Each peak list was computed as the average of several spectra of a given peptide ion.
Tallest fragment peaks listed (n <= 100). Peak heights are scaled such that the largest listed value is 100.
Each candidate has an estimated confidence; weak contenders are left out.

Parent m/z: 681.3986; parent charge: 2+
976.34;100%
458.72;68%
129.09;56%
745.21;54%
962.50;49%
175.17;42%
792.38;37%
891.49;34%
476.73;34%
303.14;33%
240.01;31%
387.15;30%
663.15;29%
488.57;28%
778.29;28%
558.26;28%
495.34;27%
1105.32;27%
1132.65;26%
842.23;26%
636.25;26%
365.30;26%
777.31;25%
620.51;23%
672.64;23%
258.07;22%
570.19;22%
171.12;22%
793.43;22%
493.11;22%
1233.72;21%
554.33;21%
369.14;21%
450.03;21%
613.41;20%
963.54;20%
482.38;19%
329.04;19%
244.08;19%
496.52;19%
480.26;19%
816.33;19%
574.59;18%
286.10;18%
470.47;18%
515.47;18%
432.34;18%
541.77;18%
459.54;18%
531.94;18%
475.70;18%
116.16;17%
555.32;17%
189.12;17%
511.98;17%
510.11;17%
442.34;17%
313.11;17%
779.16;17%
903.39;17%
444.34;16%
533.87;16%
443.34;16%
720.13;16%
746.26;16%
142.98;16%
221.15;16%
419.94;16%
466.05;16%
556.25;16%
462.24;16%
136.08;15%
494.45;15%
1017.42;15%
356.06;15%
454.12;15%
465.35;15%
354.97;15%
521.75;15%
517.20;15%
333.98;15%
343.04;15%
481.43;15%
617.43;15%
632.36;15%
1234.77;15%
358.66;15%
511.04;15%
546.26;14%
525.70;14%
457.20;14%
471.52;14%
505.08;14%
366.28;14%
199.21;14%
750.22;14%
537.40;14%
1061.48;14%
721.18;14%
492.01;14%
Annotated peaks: 136.08 Y immonium; 175.17 y1+; 329.04 y3+; 457.20 y4+; 558.26 y5+; 617.43 y12++; 672.64 prec-H2O++; 792.38 y7+; 793.43 y7+ isotope; 891.49 y8+; 962.50 y9+; 963.54 y9+ isotope; 1061.48 y10+; 1132.65 y11+; 1233.72 y12+; 1234.77 y12+ isotope
Best hit: KTAVAVAYTKPGR
Assignment confidence: 0.99
Close rivals: none close
Mods: none; Elemental formula: C61H104N18O17; Monoisotopic mass: 1360.7827 Da; Explained intensity: 18%; Cleavages seen: 10 of 12

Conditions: Material from Zea mays was analysed. The peptide ions were fragmented by HCD. Fragment masses are of low resolution, good to about 0.5 m/z.